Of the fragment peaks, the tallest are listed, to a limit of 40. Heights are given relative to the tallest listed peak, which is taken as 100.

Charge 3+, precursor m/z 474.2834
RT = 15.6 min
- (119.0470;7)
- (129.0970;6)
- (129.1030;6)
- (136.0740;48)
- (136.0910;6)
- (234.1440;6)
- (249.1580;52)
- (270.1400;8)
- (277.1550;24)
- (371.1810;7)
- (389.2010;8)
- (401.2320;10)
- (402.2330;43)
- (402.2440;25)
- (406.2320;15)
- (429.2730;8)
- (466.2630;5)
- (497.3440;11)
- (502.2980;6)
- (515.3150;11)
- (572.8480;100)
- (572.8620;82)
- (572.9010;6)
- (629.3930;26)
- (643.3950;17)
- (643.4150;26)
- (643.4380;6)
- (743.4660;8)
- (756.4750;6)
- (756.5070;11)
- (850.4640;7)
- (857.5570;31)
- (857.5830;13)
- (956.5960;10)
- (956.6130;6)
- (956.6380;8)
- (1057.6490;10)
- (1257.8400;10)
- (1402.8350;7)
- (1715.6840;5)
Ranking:
#1 YLSTVTIKIPASK (confidence 99%)
Molecular formula: C66H113N15O19; Theoretical neutral mass: 1419.8337 Da; Backbone bonds with an ion: 10 of 12; Taxon: Bos taurus
Fragment assignments:
129.1030 → y1-H2O
136.0740 → Imm-Y
234.1440 → y2
249.1580 → a2
277.1550 → b2
389.2010 → int. STVT
401.2320 → int. LSTV
402.2330 → y4
429.2730 → y8^2
515.3150 → y5
572.8480 → y11^2
629.3930 → y12^2
643.4150 → y6
756.5070 → y7
857.5570 → y8
956.6130 → y9
1057.6490 → y10

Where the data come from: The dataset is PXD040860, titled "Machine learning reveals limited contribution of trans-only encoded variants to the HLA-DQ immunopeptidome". organism=Homo sapiens. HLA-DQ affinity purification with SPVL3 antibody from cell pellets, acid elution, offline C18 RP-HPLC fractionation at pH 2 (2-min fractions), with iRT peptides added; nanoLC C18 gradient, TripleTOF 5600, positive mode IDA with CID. Recorded for this sample: run type: fraction series; strain: IHW09060; material: HLA-homozygous B lymphoblastoid cells; medium: RPMI with 15% fetal bovine serum and sodium pyruvate; extract: HLA-DQ-bound peptides (SPVL3 antibody affinity eluate); fraction: RP-HPLC fraction 20. The peptides were measured without protease digestion. The instrument used was TripleTOF 5600.